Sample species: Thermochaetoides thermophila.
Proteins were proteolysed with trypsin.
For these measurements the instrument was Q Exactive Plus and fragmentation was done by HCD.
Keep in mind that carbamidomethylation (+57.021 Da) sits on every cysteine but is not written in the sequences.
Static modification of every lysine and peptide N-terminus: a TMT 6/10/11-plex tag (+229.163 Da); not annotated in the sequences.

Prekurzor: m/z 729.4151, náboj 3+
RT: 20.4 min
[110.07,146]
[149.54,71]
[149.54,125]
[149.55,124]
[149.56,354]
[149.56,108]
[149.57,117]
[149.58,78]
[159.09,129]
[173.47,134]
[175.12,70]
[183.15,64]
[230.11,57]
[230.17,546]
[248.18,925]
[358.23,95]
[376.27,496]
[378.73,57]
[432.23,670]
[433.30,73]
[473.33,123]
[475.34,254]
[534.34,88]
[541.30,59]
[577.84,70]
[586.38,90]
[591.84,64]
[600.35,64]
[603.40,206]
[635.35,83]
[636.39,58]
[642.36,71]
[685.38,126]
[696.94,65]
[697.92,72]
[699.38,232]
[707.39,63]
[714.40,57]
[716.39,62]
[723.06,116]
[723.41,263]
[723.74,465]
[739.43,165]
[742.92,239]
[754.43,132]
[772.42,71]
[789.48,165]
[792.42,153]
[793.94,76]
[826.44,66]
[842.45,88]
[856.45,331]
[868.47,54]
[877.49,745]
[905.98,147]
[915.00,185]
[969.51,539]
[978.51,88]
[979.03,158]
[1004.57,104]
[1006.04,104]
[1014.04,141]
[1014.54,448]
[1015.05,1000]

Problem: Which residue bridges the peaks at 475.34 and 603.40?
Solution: The spacing comes out at 128.06. That corresponds to glutamine (Q), residue mass 128.06.

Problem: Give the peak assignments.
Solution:
159.09  Imm-W
230.17  whole tag
358.23  b1
376.27  y1
378.73  b4++
475.34  y2
586.38  y3-NH3
591.84  b8++
600.35  b3
603.40  y3
635.35  b9++
699.38  b10++
723.41  parent-H2O+++
723.74  parent-NH3+++
739.43  b4-NH3
789.48  y4
792.42  b11++
793.94  y11++
856.45  b12++
905.98  b13++
915.00  y13++
1004.57  y6

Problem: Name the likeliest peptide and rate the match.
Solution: QLERPLSESQWQVK, probability 99%

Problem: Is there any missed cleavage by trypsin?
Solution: The peptide contains none.